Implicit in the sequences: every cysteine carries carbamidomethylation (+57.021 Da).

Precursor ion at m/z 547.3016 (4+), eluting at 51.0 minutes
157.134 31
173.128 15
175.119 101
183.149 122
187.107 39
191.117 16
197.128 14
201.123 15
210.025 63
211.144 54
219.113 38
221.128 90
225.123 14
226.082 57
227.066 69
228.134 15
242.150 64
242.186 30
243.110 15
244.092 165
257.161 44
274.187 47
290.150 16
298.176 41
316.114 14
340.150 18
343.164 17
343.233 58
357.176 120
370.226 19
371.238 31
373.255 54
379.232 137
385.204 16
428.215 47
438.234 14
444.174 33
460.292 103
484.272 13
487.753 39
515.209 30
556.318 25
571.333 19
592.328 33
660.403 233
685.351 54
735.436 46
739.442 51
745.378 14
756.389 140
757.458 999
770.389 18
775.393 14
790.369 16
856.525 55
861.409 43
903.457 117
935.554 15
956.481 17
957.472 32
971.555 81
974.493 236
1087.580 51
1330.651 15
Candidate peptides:
1. IKAQDEAFALQDVPLSSVVR: 99%
Elemental formula: C97H160N26O31; Calculated mass: 2185.1743 Da; Mass error: +1.4 ppm; Intensity explained: 82%; Backbone bonds with an ion: 14 of 19; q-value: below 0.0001; From protein: Large ribosomal subunit protein uL11m (MRPL11, Q9Y3B7); Protein positions: 123-142; Precursor neutral mass: 2185.177 Da
Ion assignments: {"173.128": "internal LS-CO", "175.119": "y1", "183.149": "internal PL-CO", "187.107": "internal SV", "191.117": "internal AF-CO", "197.128": "internal VP", "201.123": "internal LS", "211.144": "internal PL", "219.113": "internal AF", "242.150": "internal LQ", "242.186": "b2", "244.092": "internal QD", "257.161": "y2-NH3", "274.187": "y2", "290.150": "internal AFA", "298.176": "internal PLS", "316.114": "internal DEA", "343.164": "internal QDV", "357.176": "internal LQD", "370.226": "y7-H2O++", "373.255": "y3", "379.232": "y7++", "428.215": "internal ALQD", "444.174": "internal AQDE", "460.292": "y4", "487.753": "b9++", "660.403": "y6", "685.351": "b6", "739.442": "y7-H2O", "756.389": "b7", "757.458": "y7", "856.525": "y8", "903.457": "b8", "956.481": "b9-H2O", "957.472": "b9-NH3", "971.555": "y9", "974.493": "b9", "1087.580": "b10", "1330.651": "b12"}

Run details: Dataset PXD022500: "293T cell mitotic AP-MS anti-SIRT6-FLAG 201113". Material from Homo sapiens was analysed. The sample: strain: HEK293T; material: cells; treatment: paclitaxel (mitotic arrest); time: mitosis; medium: DMEM with 10% fetal bovine serum; extract: anti-FLAG immunoprecipitation, in-gel digest. Peptides were produced with trypsin as the protease. Spectra were recorded on Q Exactive HF using HCD fragmentation.